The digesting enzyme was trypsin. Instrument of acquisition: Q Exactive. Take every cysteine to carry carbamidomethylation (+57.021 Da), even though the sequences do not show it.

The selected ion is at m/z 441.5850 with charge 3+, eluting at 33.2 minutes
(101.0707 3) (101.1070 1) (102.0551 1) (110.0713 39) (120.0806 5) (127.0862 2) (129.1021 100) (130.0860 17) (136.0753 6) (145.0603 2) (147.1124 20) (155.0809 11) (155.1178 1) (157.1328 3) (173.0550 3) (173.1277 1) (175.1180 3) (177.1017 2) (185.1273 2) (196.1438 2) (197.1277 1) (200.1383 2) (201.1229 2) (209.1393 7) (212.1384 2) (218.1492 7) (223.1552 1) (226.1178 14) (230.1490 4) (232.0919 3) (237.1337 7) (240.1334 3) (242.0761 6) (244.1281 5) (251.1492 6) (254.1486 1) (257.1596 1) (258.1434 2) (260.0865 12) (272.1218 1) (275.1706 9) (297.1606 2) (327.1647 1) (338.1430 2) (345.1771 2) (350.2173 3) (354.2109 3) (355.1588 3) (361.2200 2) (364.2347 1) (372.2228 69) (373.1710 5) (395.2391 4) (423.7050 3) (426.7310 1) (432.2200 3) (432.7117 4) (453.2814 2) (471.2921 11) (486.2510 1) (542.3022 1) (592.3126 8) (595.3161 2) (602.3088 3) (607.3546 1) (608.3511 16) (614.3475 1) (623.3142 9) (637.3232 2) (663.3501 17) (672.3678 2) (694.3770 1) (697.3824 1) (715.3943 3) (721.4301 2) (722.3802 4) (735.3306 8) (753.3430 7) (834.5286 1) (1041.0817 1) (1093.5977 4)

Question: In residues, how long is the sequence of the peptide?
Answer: 13 residues in total.

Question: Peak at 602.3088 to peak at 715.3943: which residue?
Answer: The gap is 113.0855, which matches leucine or isoleucine (L/I), residue mass 113.0841.

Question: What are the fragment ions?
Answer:
147.1124,y1
218.1492,y2
275.1706,y3
372.2228,y4
471.2921,y5
608.3511,y6
721.4301,y7
361.2200,y7^2+
1093.5977,y11
230.1490,b2
345.1771,b3
602.3088,b6
715.3943,b7
426.7310,b8^2+
129.1021,y1-18
130.0860,y1-17
200.1383,y2-18
201.1229,y2-17
257.1596,y3-18
258.1434,y3-17
354.2109,y4-18
212.1384,b2-18
327.1647,b3-18
697.3824,b7-18
127.0862,PG-28 internal
145.0603,GS internal
155.0809,PG internal
173.0550,DG internal
197.1277,VP internal
209.1393,HV-28 internal
223.1552,LH-28 internal
226.1178,PGA internal
237.1337,HV internal
242.0761,DGS-18 internal
244.1281,KD internal
251.1492,LH internal
254.1486,VPG internal
260.0865,DGS internal
350.2173,LHV internal
364.2347,LLH internal
373.1710,DGSL internal
101.1070,immonium K
110.0713,immonium H

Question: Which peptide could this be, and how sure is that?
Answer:
- TKDGSLLHVPGAK: 0.99

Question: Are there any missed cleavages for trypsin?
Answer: Yes: after K2 (1 in all).

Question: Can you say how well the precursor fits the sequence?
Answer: The error is -1.7 ppm relative to the theoretical m/z of 441.5857.

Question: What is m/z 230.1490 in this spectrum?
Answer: The peak at m/z 230.1490 belongs to b2, i.e. the first 2 residues (TK), charge 1+.

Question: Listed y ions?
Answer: y1, y2, y3, y4, y5, y6, y7 and y11.